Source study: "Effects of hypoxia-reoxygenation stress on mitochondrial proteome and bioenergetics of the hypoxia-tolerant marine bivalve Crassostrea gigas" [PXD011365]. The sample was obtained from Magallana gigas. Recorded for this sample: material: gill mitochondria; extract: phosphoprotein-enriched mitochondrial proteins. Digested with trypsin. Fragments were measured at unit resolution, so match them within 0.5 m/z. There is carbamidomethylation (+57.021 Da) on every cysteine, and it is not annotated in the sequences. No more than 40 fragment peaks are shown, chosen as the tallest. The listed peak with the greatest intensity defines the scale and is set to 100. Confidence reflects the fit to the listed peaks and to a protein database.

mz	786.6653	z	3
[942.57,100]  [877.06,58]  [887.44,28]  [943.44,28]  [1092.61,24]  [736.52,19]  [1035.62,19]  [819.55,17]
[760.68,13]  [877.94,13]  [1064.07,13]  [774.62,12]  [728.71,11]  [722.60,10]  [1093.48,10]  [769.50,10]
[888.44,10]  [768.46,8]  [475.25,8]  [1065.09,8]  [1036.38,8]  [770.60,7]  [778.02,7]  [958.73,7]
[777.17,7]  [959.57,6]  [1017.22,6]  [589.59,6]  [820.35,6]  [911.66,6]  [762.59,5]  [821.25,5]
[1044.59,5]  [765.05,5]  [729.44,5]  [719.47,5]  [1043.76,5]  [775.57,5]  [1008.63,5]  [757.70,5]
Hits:
1. SSGGWMDDDDDEVKFLEQER	fairly high, 90%
Molecular formula: C98H144N26O40S | Calculated monoisotopic mass: 2356.9754 Da | Precursor error: -0.6 ppm | Matched intensity: 49% | Cleavages seen: 7 of 19
Peak assignments: y15(2+) = 942.57; y14(2+) = 877.06; b19(2+) or y18(2+) = 1092.61; y16(2+) = 1035.62; y13(2+) = 819.55; b14-H2O(2+) or b14-NH3(2+) = 760.68; y17(2+) = 1064.07; y18(3+) = 728.71; b14(2+) = 769.50